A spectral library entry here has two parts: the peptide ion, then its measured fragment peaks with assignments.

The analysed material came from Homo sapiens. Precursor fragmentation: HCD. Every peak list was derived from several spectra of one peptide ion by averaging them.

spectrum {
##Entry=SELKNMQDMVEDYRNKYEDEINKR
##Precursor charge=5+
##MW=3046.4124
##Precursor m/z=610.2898
     Ion m/z    INTENSITY        label
      217.08          917           b2
      219.08          275
      223.11          453
      242.19          276  internal LK
      251.10          236
      272.16          357
      355.07          999
      530.34          216           y4
      543.28          875       y12^3+
      572.30          222           b5
      624.63          332       y14^3+
      657.66          436       y15^3+
      659.38          433           y5
      673.39          651
      680.57          225
      701.67          300
      703.35          290           b6
      706.38          322
      739.68          389       y17^3+
      774.41          399           y6
      776.69          256
      786.47          779
      807.39          389
      814.41          612       y12^2+
      834.44          271
      858.92          220
      859.43          297
      863.93          284
      864.42          363
      871.92          312       y13^2+
      890.50          297
      903.45          383           y7
      905.47          416
      936.44          619       y14^2+
      949.53          264
      985.98          423       y15^2+
     1018.55          398
     1036.57          848
     1066.51          226           y8
     1107.60          214
}
Estimated probability: 0.99